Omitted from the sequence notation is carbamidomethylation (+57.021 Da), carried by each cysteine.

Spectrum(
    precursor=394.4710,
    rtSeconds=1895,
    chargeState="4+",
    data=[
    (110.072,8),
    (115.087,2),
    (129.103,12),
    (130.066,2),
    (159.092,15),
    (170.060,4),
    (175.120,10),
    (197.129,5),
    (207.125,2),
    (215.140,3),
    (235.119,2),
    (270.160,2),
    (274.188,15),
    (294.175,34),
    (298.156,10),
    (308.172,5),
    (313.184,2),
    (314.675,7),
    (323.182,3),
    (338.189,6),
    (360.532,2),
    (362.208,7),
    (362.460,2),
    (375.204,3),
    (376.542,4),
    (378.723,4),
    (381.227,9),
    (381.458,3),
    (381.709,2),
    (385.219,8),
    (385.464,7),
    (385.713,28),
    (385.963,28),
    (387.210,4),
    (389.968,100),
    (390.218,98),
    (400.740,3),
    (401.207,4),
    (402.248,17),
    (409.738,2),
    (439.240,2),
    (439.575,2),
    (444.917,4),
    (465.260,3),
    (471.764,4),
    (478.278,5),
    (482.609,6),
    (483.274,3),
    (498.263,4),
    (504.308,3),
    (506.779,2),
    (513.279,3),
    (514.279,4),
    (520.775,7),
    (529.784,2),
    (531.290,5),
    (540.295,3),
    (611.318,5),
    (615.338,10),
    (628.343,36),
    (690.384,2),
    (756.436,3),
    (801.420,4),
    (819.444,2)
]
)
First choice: ELRPHWKPEQVR, very strong
Mods: none | Theoretical neutral mass: 1573.8477 Da | Error: +4.5 ppm | Share of listed intensity explained: 67% | Bond coverage: 10 of 11 | Source protein: Ethanolamine kinase 2 (ETNK2, Q9NVF9) | Organism: Homo sapiens | Residues the ladder does not order: R3-P4
What each peak is: 110.072 = immonium H, 159.092 = immonium W, 175.120 = y(1), 207.125 = PH-CO internal, 215.140 = a(2), 235.119 = PH internal, 274.188 = y(2), 308.172 = b(5)-H2O++, 314.675 = y(5)++, 360.532 = y(8)+++, 362.208 = y(11)++++, 362.460 = y(11)++++ 13C, 378.723 = y(6)++, 381.227 = b(3)-H2O, 385.219 = y(3)-NH3, 389.968 = precursor-H2O++++, 390.218 = precursor-NH3++++, 402.248 = y(3), 444.917 = y(10)+++, 465.260 = b(7)-H2O++, 471.764 = y(7)++, 478.278 = b(4)-H2O, 482.609 = y(11)+++, 504.308 = LRPH internal, 513.279 = y(4)-H2O, 514.279 = b(8)-NH3++, 531.290 = y(4), 540.295 = y(8)++, 611.318 = y(5)-NH3, 615.338 = b(5)-H2O, 628.343 = y(5), 756.436 = y(6), 801.420 = b(6)-H2O

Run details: The biological material was derived from Homo sapiens. The data were collected using HCD fragmentation.